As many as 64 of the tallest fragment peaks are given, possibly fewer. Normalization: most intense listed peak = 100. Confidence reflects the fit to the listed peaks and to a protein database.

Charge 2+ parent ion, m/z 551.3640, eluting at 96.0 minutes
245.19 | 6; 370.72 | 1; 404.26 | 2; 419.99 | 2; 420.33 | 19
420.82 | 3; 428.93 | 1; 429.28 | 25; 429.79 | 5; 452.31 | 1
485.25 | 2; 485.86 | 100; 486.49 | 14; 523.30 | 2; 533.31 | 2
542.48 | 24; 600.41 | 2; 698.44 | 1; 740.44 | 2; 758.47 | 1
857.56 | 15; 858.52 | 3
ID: (tmtpro)-VPVASVLI (50%) / (tmtpro)-VPVASVLL (50%)
The sequence fits with Ile and with Leu.
Observed mass: 1100.713 Da
Identified fragments for the leading candidate:
245.19  y2+
404.26  b1+
485.25  y5-NH3+
542.48  precursor-H2O++
600.41  b3+
740.44  b5-H2O+
758.47  b5+
857.56  b6+
858.52  b6+ isotope

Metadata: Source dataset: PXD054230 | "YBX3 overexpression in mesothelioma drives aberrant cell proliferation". The sample was obtained from Homo sapiens. Sample conditions: material: cultured cells; mixed conditions: mesothelioma patient-derived cell lines 7T, 8T, 13T and healthy primary control cells. The proteins were cleaved with trypsin. Note that the data were acquired on Orbitrap Fusion Lumos with CID fragmentation. Fragments were measured at unit resolution, so match them within 0.5 m/z.